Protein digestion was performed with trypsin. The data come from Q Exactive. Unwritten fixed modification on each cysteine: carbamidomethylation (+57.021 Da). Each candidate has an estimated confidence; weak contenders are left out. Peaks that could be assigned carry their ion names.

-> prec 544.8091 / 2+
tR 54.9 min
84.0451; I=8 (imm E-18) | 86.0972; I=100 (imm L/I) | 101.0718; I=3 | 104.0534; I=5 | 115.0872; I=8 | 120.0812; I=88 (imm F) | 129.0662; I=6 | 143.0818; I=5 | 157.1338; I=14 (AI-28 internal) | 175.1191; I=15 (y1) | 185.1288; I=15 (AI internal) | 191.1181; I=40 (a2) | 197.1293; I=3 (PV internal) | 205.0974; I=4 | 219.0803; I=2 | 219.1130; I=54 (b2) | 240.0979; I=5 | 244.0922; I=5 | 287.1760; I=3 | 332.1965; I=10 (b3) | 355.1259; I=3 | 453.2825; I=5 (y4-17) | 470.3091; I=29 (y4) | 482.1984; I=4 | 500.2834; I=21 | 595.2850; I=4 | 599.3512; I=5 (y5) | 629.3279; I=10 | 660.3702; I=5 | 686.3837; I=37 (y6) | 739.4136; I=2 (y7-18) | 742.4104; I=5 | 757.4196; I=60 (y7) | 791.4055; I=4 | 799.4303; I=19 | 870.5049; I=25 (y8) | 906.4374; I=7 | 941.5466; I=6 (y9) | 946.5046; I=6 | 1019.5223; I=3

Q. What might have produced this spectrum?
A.
* FAIASEPVVR - 0.99
Likely interfering peptide: AAFGLEPVER, charge 2, m/z 544.79; its peaks: b2 (143.0818); y4 (500.2834); y5 (629.3279); y6 (742.4104); y7 (799.4303); y8 (946.5046)